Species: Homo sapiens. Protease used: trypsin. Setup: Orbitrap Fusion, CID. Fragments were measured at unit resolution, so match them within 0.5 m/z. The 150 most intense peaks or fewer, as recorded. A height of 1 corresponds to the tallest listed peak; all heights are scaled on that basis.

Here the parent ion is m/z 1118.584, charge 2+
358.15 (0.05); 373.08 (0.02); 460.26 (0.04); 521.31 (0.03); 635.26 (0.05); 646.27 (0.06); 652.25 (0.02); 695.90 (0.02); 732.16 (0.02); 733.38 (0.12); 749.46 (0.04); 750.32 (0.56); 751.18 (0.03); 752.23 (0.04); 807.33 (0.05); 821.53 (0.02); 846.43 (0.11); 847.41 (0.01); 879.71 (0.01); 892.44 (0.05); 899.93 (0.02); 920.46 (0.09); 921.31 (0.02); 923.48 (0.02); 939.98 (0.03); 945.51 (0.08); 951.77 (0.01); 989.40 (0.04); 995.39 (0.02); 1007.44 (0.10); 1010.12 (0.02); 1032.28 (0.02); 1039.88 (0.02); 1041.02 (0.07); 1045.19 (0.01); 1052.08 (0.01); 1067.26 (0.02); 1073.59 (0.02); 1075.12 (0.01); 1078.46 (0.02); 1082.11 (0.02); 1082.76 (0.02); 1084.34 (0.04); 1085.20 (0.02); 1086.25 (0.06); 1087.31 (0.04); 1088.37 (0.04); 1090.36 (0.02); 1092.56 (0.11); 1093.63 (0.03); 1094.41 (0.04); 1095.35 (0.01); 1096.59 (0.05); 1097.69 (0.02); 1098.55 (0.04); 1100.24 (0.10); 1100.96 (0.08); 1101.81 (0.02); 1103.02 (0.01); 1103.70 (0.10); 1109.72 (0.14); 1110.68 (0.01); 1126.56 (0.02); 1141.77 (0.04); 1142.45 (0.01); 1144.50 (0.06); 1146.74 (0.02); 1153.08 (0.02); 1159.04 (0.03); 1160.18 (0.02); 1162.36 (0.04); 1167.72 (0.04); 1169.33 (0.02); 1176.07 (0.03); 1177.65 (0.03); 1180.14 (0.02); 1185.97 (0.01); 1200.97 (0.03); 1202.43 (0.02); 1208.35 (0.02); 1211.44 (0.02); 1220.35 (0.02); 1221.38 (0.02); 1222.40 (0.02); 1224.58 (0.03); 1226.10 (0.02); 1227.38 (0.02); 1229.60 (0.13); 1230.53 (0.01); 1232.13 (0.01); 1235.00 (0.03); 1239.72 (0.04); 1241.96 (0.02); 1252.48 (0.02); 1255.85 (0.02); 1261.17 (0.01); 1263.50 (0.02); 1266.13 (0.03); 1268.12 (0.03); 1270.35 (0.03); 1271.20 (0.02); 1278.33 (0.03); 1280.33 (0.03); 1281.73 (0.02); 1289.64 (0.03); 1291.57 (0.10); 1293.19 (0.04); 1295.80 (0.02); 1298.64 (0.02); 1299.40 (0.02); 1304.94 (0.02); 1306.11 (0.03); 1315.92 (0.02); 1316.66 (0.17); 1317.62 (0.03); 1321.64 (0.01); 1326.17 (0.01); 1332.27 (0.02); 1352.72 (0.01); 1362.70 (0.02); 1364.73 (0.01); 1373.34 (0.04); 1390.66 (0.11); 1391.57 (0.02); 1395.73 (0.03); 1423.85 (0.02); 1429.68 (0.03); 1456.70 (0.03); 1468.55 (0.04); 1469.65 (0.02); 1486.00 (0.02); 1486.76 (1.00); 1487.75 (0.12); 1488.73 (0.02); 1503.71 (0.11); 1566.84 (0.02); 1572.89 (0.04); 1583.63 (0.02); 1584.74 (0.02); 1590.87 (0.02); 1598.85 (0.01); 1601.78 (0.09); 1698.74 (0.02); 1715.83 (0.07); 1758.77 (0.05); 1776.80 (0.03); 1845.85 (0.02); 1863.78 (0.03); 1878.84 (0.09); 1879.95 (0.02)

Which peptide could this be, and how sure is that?
(+229.16)-QYNDGLSHFVISSVSPTR
Assignment confidence: 99%

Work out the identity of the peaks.
- 460.26: y4
- 646.27: y6
- 733.38: y7
- 846.43: y8
- 945.51: y9
- 1092.56: y10
- 1229.60: y11
- 1316.66: y12
- 1429.68: y13
- 1486.76: y14
- 1601.78: y15
- 1715.83: y16
- 1878.84: y17
- 939.98: y17(2+)
- 358.15: b1
- 521.31: b2
- 635.26: b3
- 750.32: b4
- 807.33: b5
- 920.46: b6
- 1007.44: b7
- 1144.50: b8
- 1291.57: b9
- 1390.66: b10
- 1503.71: b11
- 1776.80: b14
- 1584.74: y15-NH3
- 989.40: b7-H2O
- 1126.56: b8-H2O
- 1758.77: b14-H2O
- 892.44: a6
- 1109.72: prec-H2O(2+)
- 751.18: b4+i
- 847.41: y8+i
- 921.31: b6+i
- 1093.63: y10+i
- 1230.53: y11+i
- 1317.62: y12+i
- 1391.57: b10+i
- 1487.75: y14+i
- 1879.95: y17+i

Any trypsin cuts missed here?
None were missed.

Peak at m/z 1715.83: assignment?
mz=1715.83; ion=y16; description=the last 16 residues (NDGLSHFVISSVSPTR), charge 1+